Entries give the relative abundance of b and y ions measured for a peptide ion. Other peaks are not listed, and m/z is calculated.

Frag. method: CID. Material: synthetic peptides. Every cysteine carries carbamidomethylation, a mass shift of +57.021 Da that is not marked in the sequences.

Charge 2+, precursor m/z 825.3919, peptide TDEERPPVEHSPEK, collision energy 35
<peaks>
373.208   34 <y3>
460.240   18 <y4>
461.735   5 <y8^2>
475.167   3 <b4>
588.312   15 <y10^2>
595.775   5 <b10^2>
597.299   23 <y5>
631.268   37 <b5>
639.291   14 <b11^2>
652.833   40 <y11^2>
687.818   5 <b12^2>
717.355   100 <y12^2>
726.342   19 <y6>
728.321   5 <b6>
752.339   51 <b13^2>
774.868   9 <y13^2>
922.463   3 <y8>
924.442   15 <b8>
1019.516   35 <y9>
1053.485   41 <b9>
1175.617   2 <y10>
1190.544   29 <b10>
1277.576   51 <b11>
</peaks>

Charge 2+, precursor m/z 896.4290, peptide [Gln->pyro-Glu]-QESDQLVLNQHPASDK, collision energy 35
<peaks>
328.114   1 <b3>
349.172   6 <y3>
420.209   5 <y4>
443.141   11 <b4>
517.262   53 <y5>
554.791   2 <y10^2>
571.199   39 <b5>
611.333   2 <y11^2>
638.302   4 <b11^2>
654.321   18 <y6>
675.362   19 <y12^2>
684.284   100 <b6>
732.876   6 <y13^2>
765.863   13 <b14^2>
776.392   8 <y14^2>
782.379   8 <y7>
783.352   34 <b7>
1009.506   95 <y9>
1010.479   34 <b9>
1108.575   45 <y10>
1138.537   8 <b10>
1221.659   13 <y11>
1275.596   37 <b11>
1443.686   5 <b13>
1530.718   2 <b14>
1645.745   7 <b15>
</peaks>

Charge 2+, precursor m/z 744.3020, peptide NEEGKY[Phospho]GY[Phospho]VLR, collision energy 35
<peaks>
244.093   10 <b2>
288.203   9 <y2>
344.165   2 <y5^2>
373.135   26 <b3>
387.271   21 <y3>
429.655   3 <b7^2>
430.157   5 <b4>
465.680   1 <y6^2>
529.727   12 <y7^2>
551.170   6 <b8^2>
558.252   100 <b5>
600.704   2 <b9^2>
622.759   49 <y9^2>
630.301   19 <y4>
657.246   4 <b10^2>
687.323   73 <y5>
801.281   13 <b6>
858.303   41 <b7>
930.352   71 <y6>
1058.447   10 <y7>
1101.333   9 <b8>
1115.469   49 <y8>
1200.401   9 <b9>
1244.511   3 <y9>
1313.485   17 <b10>
</peaks>

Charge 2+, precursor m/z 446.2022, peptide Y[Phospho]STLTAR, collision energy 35
<peaks>
175.119   24 <y1>
230.648   1 <y4^2>
246.156   37 <y2>
281.171   1 <y5^2>
324.687   2 <y6^2>
331.069   52 <b2>
347.204   100 <y3>
432.117   43 <b3>
460.288   48 <y4>
545.201   30 <b4>
561.336   57 <y5>
646.248   19 <b5>
648.367   8 <y6>
717.286   11 <b6>
</peaks>

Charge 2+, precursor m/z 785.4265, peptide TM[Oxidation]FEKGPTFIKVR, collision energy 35
<peaks>
249.090   7 <b2>
274.187   4 <y2>
355.663   1 <b6^2>
396.159   9 <b3>
402.282   8 <y3>
404.189   1 <b7^2>
430.771   2 <y7^2>
454.713   4 <b8^2>
459.282   2 <y8^2>
515.366   9 <y4>
523.329   13 <y9^2>
525.201   17 <b4>
528.247   2 <b9^2>
584.789   4 <b10^2>
587.851   7 <y10^2>
648.836   3 <b11^2>
653.296   8 <b5>
661.385   33 <y11^2>
662.435   12 <y5>
698.371   6 <b12^2>
710.318   10 <b6>
734.903   4 <y12^2>
763.482   30 <y6>
807.371   1 <b7>
860.535   24 <y7>
908.418   3 <b8>
917.557   100 <y8>
1045.652   30 <y9>
1055.487   1 <b9>
1168.571   4 <b10>
1174.694   9 <y10>
1296.666   5 <b11>
1321.763   8 <y11>
1395.734   5 <b12>
</peaks>

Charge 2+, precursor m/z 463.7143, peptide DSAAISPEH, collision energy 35
<peaks>
156.077   10 <y1>
203.066   6 <b2>
235.106   6 <y4^2>
274.103   14 <b3>
285.119   3 <y2>
327.166   100 <y6^2>
345.140   58 <b4>
362.685   20 <y7^2>
382.172   17 <y3>
406.201   6 <y8^2>
458.225   39 <b5>
469.204   34 <y4>
545.257   11 <b6>
582.288   63 <y5>
653.325   37 <y6>
724.362   13 <y7>
771.352   3 <b8>
</peaks>

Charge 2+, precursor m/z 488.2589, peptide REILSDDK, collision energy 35
<peaks>
147.113   5 <y1>
262.140   53 <y2>
286.151   1 <b2>
357.693   1 <b6^2>
377.167   3 <y3>
399.235   4 <b3>
410.208   2 <y7^2>
415.206   2 <b7^2>
464.199   4 <y4>
512.319   8 <b4>
577.283   2 <y5>
599.351   4 <b5>
690.367   2 <y6>
714.378   100 <b6>
819.409   1 <y7>
829.405   21 <b7>
</peaks>

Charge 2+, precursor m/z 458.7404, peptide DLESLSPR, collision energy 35
<peaks>
175.119   5 <y1>
229.118   44 <b2>
272.172   22 <y2>
344.685   10 <y6^2>
358.161   36 <b3>
359.204   100 <y3>
401.227   2 <y7^2>
445.193   16 <b4>
472.288   23 <y4>
558.277   39 <b5>
559.320   76 <y5>
645.309   12 <b6>
688.362   87 <y6>
</peaks>

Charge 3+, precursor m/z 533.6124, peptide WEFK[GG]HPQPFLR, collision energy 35
<peaks>
175.119   5 <y1>
266.666   2 <y4^2>
288.203   8 <y2>
316.129   21 <b2>
379.221   100 <y6^2>
421.701   3 <b5^2>
435.271   3 <y3>
447.751   24 <y7^2>
463.198   5 <b3>
470.227   8 <b6^2>
532.324   3 <y4>
568.820   22 <y8^2>
642.354   98 <y9^2>
656.317   3 <b9^2>
660.383   3 <y5>
705.336   4 <b4>
706.875   34 <y10^2>
712.859   51 <b10^2>
757.436   14 <y6>
842.394   31 <b5>
894.494   6 <y7>
</peaks>

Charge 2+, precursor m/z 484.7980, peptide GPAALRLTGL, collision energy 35
<peaks>
155.081   14 <b2>
189.123   40 <y2>
226.119   24 <b3>
290.171   22 <y3>
297.156   36 <b4>
390.740   41 <b8^2>
403.255   16 <y4>
407.761   6 <y8^2>
410.240   41 <b5>
419.251   35 <b9^2>
456.287   13 <y9^2>
559.356   59 <y5>
566.341   27 <b6>
672.440   87 <y6>
679.425   43 <b7>
743.477   55 <y7>
780.473   100 <b8>
814.515   32 <y8>
837.494   14 <b9>
</peaks>

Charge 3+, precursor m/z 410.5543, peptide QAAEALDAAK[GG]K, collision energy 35
<peaks>
147.113   6 <y1>
200.103   3 <b2>
230.648   5 <y3^2>
266.166   42 <y4^2>
271.140   1 <b3>
323.680   100 <y5^2>
380.222   38 <y6^2>
389.251   39 <y2>
400.183   4 <b4>
415.740   25 <y7^2>
460.288   79 <y3>
471.220   56 <b5>
480.261   20 <y8^2>
515.780   23 <y9^2>
531.325   56 <y4>
542.275   3 <b10^2>
551.299   3 <y10^2>
584.304   16 <b6>
646.352   82 <y5>
699.331   24 <b7>
759.436   2 <y6>
770.368   4 <b8>
</peaks>

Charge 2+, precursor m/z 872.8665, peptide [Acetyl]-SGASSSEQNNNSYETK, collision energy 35
<peaks>
248.160   4 <y2>
258.108   4 <b3>
345.140   14 <b4>
377.203   18 <y3>
432.173   8 <b5>
485.217   2 <y8^2>
519.205   3 <b6>
540.266   23 <y4>
549.247   2 <y9^2>
613.768   11 <y10^2>
627.298   25 <y5>
648.247   11 <b7>
657.284   20 <y11^2>
700.800   9 <y12^2>
741.341   26 <y6>
744.316   29 <y13^2>
776.306   5 <b8>
779.834   4 <y14^2>
808.345   43 <y15^2>
855.384   100 <y7>
890.349   5 <b9>
969.427   18 <y8>
1004.392   8 <b10>
1097.486   16 <y9>
1118.434   11 <b11>
1205.467   11 <b12>
1226.528   6 <y10>
1313.560   5 <y11>
1368.530   7 <b13>
1400.592   3 <y12>
1487.625   2 <y13>
1497.572   6 <b14>
1598.620   3 <b15>
</peaks>